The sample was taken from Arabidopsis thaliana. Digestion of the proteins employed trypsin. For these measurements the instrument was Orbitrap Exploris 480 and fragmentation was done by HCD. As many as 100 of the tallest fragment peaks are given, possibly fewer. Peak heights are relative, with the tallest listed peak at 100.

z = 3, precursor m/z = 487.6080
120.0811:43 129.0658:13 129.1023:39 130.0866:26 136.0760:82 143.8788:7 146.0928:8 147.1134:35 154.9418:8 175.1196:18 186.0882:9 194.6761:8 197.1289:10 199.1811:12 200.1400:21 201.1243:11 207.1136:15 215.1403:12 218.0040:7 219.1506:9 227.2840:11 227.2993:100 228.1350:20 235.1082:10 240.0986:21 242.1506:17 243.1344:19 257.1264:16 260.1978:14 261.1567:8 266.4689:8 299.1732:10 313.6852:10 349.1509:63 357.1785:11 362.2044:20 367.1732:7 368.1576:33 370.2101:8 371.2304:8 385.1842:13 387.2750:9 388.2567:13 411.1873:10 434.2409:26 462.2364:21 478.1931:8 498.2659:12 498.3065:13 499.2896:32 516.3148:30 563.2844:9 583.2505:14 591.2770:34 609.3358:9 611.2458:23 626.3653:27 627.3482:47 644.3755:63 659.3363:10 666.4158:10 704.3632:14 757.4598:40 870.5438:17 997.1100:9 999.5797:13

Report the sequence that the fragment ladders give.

The precursor at m/z 487.6080 with charge 3+ has a neutral mass of 1459.802 Da.

For the y series, read from the C-terminus and start from water plus a proton (19.018):
y1 147.1134: +128.0956 = K
y2 260.1978: +113.0844 = L/I
y3 388.2567: +128.0589 = Q
y4 516.3148: +128.0581 = Q
y5 644.3755: +128.0607 = Q
y6 757.4598: +113.0843 = L/I
y7 870.5438: +113.0840 = L/I
y8 999.5797: +129.0359 = E
Whole peptide (MH+) minus the last y ion: 461.23 = an unassigned stretch

From the N-terminus, the b series, with one proton (1.007) as its origin:
b2 235.1082: +234.1009 = perhaps A + Y, or F + S, or H + P (order unknown)
b3 349.1509: +114.0427 = N
b4 462.2364: +113.0855 = L/I
b5 591.2770: +129.0406 = E
b6 704.3632: +113.0862 = L/I

What the steps support is {234.1009}NLELLQQQLK; they leave the rest open. I and L are not distinguished.

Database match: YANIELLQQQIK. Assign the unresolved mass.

234.1009 = YA (calculated 234.100)
Whole peptide: calculated 1459.803 Da, measured 1459.802.

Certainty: near certain
Peak assignments: 129.1023 = y1-H2O+ | 130.0866 = y1-NH3+ | 136.0760 = imm. Y | 147.1134 = y1+ | 186.0882 = AN internal | 200.1400 = NI-CO internal | 207.1136 = a2+ | 215.1403 = IE-CO internal | 228.1350 = NI internal | 235.1082 = b2+ | 242.1506 = LQ internal | 243.1344 = IE internal | 257.1264 = QQ internal | 260.1978 = y2+ | 299.1732 = ANI internal | 349.1509 = b3+ | 357.1785 = NIE internal | 370.2101 = LQQ internal | 371.2304 = y3-NH3+ | 385.1842 = QQQ internal | 388.2567 = y3+ | 434.2409 = a4+ | 462.2364 = b4+ | 498.2659 = LQQQ internal | 498.3065 = y4-H2O+ | 499.2896 = y4-NH3+ | 516.3148 = y4+ | 563.2844 = a5+ | 591.2770 = b5+ | 627.3482 = y5-NH3+ | 644.3755 = y5+ | 704.3632 = b6+ | 757.4598 = y6+ | 870.5438 = y7+ | 999.5797 = y8+